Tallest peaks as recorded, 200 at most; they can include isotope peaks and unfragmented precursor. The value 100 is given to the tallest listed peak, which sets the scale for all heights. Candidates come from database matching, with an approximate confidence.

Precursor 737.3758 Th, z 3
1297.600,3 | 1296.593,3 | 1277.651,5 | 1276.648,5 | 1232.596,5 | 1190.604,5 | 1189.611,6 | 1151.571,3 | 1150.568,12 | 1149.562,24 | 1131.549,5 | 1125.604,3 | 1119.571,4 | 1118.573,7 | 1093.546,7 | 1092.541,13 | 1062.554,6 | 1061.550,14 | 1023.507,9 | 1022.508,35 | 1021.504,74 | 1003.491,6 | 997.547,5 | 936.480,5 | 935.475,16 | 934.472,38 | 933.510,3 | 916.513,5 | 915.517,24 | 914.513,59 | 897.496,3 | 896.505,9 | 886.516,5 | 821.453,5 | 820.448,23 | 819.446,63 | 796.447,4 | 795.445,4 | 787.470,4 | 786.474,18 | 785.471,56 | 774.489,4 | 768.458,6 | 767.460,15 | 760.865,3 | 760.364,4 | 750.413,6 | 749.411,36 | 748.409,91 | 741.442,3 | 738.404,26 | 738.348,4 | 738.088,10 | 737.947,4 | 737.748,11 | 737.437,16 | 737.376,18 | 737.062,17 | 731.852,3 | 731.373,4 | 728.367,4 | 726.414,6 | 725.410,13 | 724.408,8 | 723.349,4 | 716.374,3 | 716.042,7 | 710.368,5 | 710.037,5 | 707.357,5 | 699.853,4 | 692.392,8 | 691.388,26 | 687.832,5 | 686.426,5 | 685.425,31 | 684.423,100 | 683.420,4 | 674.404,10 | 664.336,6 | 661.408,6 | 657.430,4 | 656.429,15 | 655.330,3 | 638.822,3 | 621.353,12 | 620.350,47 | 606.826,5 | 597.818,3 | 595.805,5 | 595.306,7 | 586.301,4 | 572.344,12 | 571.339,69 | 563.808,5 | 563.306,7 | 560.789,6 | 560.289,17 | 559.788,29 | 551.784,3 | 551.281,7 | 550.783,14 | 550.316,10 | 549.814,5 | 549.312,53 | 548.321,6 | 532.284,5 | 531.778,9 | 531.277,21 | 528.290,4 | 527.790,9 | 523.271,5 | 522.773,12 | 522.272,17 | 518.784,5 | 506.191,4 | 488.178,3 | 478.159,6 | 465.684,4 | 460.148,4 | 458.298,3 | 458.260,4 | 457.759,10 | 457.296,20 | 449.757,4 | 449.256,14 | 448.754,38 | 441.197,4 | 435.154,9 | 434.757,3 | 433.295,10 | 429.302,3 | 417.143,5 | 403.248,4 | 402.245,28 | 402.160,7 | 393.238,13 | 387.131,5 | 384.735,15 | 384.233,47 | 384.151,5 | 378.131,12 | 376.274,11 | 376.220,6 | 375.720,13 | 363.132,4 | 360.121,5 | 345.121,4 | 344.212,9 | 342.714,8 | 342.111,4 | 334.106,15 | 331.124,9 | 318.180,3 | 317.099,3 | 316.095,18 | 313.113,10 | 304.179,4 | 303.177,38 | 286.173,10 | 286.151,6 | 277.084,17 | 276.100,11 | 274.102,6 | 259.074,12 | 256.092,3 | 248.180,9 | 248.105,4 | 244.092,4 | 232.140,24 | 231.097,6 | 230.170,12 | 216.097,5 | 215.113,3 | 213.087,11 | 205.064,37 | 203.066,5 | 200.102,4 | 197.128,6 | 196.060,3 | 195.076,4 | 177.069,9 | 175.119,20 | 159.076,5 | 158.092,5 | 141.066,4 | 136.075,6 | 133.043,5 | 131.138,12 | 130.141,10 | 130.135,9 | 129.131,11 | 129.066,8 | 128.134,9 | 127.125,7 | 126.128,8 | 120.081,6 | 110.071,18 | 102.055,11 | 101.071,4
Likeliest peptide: [+229.1629]-NINITEM[+15.9949]GASDAGAAFVAGR - firm
Chemical formula: C90[13C]4H153N26[15N]O32S
Error: +2.5 ppm
Explained intensity: 71%
Bonds covered: 19 of 19
Measured neutral mass: 2209.106 Da
Explained peaks:
y1+	175.119
y2+	232.140
y3+	303.177
y4+	402.245
y5+	549.312
y6+	620.350
y7+	691.388
y8+	748.409
y9+	819.446
y10+	934.472
y11+	1021.504
y12+	1092.541
y13+	1149.562
y14+	1296.593
b1+	344.212
b2+	457.296
b3+	571.339
b4+	684.423
b5+	785.471
b6+	914.513
b7+	1061.550
b8+	1118.573
b9+	1189.611
b10+	1276.648
y1-NH3+	158.092
y2-NH3+	215.113
y3-NH3+	286.151
y4-H2O+	384.233
y11-H2O+	1003.491
y13-H2O+	1131.549
y14-CH4SO+	1232.596
b5-H2O+	767.460
b6-H2O+	896.505
b7-CH4SO+	997.547
b9-CH4SO+	1125.604
a2+	429.302
a4+	656.429
a6+	886.516
precursor-CH4SO+++	716.042
precursor-H2O+++	731.373
precursor+++	737.376
internal GA-CO	101.071
internal GA	129.066
internal AS-H2O	141.066
internal AS	159.076
internal M[+15.9949]G-CO	177.069
internal AGA	200.102
internal SD	203.066
internal M[+15.9949]G	205.064
internal TE-H2O	213.087
internal GAS	216.097
internal TE	231.097
internal DAG	244.092
internal ASD-H2O	256.092
internal EM[+15.9949]-H2O	259.074
internal ASD	274.102
internal M[+15.9949]GA	276.100
internal EM[+15.9949]	277.084
internal EM[+15.9949]G-H2O	316.095
internal AFV	318.180
internal GASD	331.124
internal EM[+15.9949]G	334.106
internal TEM[+15.9949]-H2O	360.121
internal M[+15.9949]GAS	363.132
internal TEM[+15.9949]	378.131
internal TEM[+15.9949]G	435.154
imm E	102.055
imm F	120.081
whole tag	230.170
tag reporter	126.128
tag reporter	127.125
tag reporter	128.134
tag reporter	129.131
tag reporter	130.135
tag reporter	130.141
tag reporter	131.138
y3+ isotope	304.179
internal EM[+15.9949]G-H2O isotope	317.099
y4+ isotope	403.248
b2+ isotope	458.298
y5+ isotope	550.316
b3+ isotope	572.344
y6+ isotope	621.353
a4+ isotope	657.430
b4+ isotope	685.425
b4+ 2nd isotope	686.426
y7+ isotope	692.392
precursor-CH4SO+++ isotope	716.374
y8+ isotope	749.411
y8+ 2nd isotope	750.413
b5-H2O+ isotope	768.458
b5+ isotope	786.474
b5+ 2nd isotope	787.470
y9+ isotope	820.448
y9+ 2nd isotope	821.453
b6+ isotope	915.517
b6+ 2nd isotope	916.513
y10+ isotope	935.475
y10+ 2nd isotope	936.480
y11+ isotope	1022.508
y11+ 2nd isotope	1023.507
b7+ isotope	1062.554
y12+ isotope	1093.546
b8+ isotope	1119.571
y13+ isotope	1150.568
y13+ 2nd isotope	1151.571
b9+ isotope	1190.604
b10+ isotope	1277.651
y14+ isotope	1297.600

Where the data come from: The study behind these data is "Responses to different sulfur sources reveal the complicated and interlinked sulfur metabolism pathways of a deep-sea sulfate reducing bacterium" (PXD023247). Sample species: Oceanidesulfovibrio marinus. Protein cleavage by trypsin. The instrument was Q Exactive Plus, and the fragmentation method was HCD.